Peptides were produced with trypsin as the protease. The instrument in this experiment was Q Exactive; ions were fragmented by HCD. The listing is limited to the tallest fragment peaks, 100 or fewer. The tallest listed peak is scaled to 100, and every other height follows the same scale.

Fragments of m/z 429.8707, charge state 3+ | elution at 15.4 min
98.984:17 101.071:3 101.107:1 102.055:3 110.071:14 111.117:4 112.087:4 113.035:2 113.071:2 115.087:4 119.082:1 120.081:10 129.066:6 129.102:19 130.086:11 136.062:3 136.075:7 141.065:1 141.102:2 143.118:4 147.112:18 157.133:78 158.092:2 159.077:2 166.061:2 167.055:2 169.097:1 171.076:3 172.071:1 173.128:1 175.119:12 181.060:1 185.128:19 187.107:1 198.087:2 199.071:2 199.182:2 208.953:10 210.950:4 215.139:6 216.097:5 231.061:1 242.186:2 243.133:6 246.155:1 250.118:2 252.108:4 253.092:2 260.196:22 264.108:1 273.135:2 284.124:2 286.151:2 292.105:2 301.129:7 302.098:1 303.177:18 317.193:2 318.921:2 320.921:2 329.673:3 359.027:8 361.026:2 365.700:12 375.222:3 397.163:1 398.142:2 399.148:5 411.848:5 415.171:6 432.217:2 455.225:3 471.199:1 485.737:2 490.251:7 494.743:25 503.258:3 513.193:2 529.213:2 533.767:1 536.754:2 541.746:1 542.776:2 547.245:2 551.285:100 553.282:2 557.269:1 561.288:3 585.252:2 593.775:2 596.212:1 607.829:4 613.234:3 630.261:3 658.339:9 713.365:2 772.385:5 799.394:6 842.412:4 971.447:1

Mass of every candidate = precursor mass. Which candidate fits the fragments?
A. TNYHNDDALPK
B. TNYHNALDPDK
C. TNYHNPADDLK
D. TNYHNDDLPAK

Answer: C
Matches among the b and y ions: 9 for A, 9 for B, 13 for C and 9 for D.

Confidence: high
Ion assignments:
- immonium K, 101.107
- immonium H, 110.071
- y(1)-H2O, 129.102
- y(1)-NH3, 130.086
- immonium Y, 136.075
- y(1), 147.112
- b(2)-H2O, 198.087
- b(2)-NH3, 199.071
- b(2), 216.097
- y(2)-H2O, 242.186
- y(2), 260.196
- y(6) 2+, 329.673
- y(3), 375.222
- y(8) 2+, 455.225
- y(4), 490.251
- y(9) 2+, 536.754
- y(5), 561.288
- y(10) 2+, 593.775
- b(5)-NH3, 613.234
- b(5), 630.261
- y(6), 658.339
- y(7), 772.385